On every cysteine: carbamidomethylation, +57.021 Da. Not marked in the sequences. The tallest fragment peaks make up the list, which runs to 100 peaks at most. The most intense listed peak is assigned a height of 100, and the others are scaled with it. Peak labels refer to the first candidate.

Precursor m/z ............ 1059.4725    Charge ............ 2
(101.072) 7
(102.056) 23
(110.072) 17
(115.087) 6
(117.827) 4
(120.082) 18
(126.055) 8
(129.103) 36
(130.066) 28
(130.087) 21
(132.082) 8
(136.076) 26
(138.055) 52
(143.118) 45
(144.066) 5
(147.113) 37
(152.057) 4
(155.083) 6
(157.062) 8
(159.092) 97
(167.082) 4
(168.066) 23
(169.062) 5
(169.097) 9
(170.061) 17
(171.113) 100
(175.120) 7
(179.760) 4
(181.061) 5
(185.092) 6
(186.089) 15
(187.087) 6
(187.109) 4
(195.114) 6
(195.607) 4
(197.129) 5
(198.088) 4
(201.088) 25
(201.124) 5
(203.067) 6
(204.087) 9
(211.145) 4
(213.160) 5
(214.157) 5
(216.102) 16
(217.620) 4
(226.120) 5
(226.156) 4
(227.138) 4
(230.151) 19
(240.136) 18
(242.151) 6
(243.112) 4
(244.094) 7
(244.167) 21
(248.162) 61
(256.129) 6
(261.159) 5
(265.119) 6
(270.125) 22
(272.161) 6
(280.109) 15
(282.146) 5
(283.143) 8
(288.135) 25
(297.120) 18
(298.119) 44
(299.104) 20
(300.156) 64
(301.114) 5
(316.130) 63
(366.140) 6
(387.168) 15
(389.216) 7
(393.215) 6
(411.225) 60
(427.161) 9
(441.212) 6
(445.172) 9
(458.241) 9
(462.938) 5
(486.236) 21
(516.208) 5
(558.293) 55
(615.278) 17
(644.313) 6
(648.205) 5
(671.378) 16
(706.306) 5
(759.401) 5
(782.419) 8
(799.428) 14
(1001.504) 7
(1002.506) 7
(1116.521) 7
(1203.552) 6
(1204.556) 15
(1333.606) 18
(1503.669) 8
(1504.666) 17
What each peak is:
147.113	y1+
248.162	y2+
411.225	y3+
558.293	y4+
671.378	y5+
1001.504	y8+
1116.521	y9+
1203.552	y10+
1503.669	y13+
171.113	b2+
300.156	b3+
486.236	b4+
615.278	b5+
129.103	y1-H2O+
130.087	y1-NH3+
230.151	y2-H2O+
393.215	y3-H2O+
282.146	b3-H2O+
143.118	a2+
272.161	a3+
458.241	a4+
186.089	int(GQ)
201.088	int(AE)
203.067	int(DS)
214.157	int(QL-CO)
242.151	int(QL)
244.094	int(QD)
261.159	int(LF)
265.119	int(YT)
288.135	int(EW-CO)
298.119	int(EW-H2O)
301.114	int(GQD)
316.130	int(EW)
387.168	int(AEW)
389.216	int(QLF)
427.161	int(EWE-H2O)
445.172	int(EWE)
516.208	int(AEWE)
101.072	imm(Q)
102.056	imm(E)
120.082	imm(F)
136.076	imm(Y)
159.092	imm(W)
1002.506	y8+ iso1
Shortlist:
  VAEWEGQDSDSDQLFYTK (confidence 0.99)
PTMs: none
Elemental formula: C93H132N22O35
Theoretical neutral mass: 2116.9225 Da
Precursor error: +3.7 ppm
Share of listed intensity explained: 65%
Bonds covered: 12 of 17
Organism: Homo sapiens

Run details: Sampled organism(s): Homo sapiens. Conditions of this sample: material: primary macrophages; treatment: influenza A virus infection (H3N2 Udorn); time: 6 h; extract: phosphopeptide enrichment (iron affinity); method: Q Exactive positive DDA top10 HCD, 110 min gradient. Fragment ions were generated by HCD.